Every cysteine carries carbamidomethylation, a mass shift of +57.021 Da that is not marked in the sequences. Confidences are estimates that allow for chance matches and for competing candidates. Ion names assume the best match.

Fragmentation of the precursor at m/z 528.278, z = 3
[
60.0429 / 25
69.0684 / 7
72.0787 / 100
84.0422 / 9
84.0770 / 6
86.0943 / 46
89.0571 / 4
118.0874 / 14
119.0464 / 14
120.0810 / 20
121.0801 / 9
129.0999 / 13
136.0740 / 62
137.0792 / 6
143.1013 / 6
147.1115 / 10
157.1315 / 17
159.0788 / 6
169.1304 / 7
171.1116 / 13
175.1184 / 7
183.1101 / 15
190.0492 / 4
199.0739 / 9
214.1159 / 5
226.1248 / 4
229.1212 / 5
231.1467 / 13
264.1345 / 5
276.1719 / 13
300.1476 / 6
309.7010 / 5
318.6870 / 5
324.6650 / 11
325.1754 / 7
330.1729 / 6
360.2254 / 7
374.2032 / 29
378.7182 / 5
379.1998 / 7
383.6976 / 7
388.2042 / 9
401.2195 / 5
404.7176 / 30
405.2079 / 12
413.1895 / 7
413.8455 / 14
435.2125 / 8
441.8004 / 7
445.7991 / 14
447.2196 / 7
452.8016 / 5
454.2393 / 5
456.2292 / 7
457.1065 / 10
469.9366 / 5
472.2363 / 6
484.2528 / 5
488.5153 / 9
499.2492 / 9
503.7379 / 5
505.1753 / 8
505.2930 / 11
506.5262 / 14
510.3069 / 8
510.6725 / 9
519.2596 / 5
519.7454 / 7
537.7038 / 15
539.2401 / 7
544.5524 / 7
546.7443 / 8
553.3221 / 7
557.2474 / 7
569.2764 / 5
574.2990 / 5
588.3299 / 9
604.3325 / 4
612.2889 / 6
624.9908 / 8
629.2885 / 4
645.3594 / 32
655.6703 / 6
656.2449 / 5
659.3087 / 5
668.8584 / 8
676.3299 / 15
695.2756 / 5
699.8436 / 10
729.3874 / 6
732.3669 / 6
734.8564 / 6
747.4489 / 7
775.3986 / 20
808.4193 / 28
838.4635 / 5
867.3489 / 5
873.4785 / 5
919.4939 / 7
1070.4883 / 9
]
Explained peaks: 147.1115 -> y1; 360.2254 -> y3; 588.3299 -> y5; 645.3594 -> y6; 808.4193 -> y7; 404.7176 -> y7 2+; 454.2393 -> y8 2+; 276.1719 -> b2; 676.3299 -> b6; 775.3986 -> b7; 388.2042 -> b7 2+; 612.2889 -> b11 2+; 659.3087 -> b6-NH3; 379.1998 -> b7-H2O 2+; 546.7443 -> b10-H2O 2+; 72.0787 -> V immonium; 86.0943 -> L/I immonium; 120.0810 -> F immonium; 136.0740 -> Y immonium; 137.0792 -> Y immonium M+1
Possible sequences:
* FKVGDEVYGDINVK (confidence 99%)
Formula: C72H111N17O23 | Monoisotopic mass: 1581.8039 Da | Measured neutral mass: 1581.812 Da | Residues whose order the peaks leave open: F1-K2, V3-E6, D10-I11, N12-V13

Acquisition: Sample origin: Morus alba. Sample conditions: material: suspension culture cells; extract: total protein, phenol extraction, tryptic digest; time: 72 h. Digestion was done with trypsin. Run on 6550 iFunnel Q-TOF LC/MS, fragmented with CID.